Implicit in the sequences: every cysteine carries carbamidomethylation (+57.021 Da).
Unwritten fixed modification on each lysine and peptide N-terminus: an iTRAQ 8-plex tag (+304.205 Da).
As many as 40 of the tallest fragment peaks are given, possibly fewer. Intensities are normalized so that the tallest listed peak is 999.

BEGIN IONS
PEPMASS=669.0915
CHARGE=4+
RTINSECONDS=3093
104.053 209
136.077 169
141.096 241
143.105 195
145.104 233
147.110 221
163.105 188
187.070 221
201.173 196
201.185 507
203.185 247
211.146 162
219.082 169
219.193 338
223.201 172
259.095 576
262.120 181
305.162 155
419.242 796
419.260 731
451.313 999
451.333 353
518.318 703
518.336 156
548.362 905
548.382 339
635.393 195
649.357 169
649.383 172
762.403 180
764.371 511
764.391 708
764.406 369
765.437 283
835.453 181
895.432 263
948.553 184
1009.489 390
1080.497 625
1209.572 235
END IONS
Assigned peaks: M immonium (104.05), b_1 (419.26), y_1 (451.31), b_2 (518.32), y_2 (548.36), y_3 (635.39), b_3 (649.36), b_4 (764.39), b_5 (895.43), y_6 (948.55), b_6 (1009.49), b_7 (1080.50), b_8 (1209.57)
Possible peptides:
  NVMDMNAELGGFAAALESPK 99%
Calculated monoisotopic mass: 2672.3763 Da
Precursor error: -14.7 ppm
Matched intensity: 46%
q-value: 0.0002
Neutral mass: 2672.337 Da
Residues whose order the peaks leave open: L9-A14, A15-E17

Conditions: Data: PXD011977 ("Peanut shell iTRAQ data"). The analysed material came from Arachis hypogaea. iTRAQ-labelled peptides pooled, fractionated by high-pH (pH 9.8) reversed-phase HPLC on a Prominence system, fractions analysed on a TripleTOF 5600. Conditions of this sample: run type: fraction series; material: shell; extract: high-pH reversed-phase peptide fraction; itraq channels: mixed treatment conditions. Proteins were digested with trypsin. Acquired on TripleTOF 5600.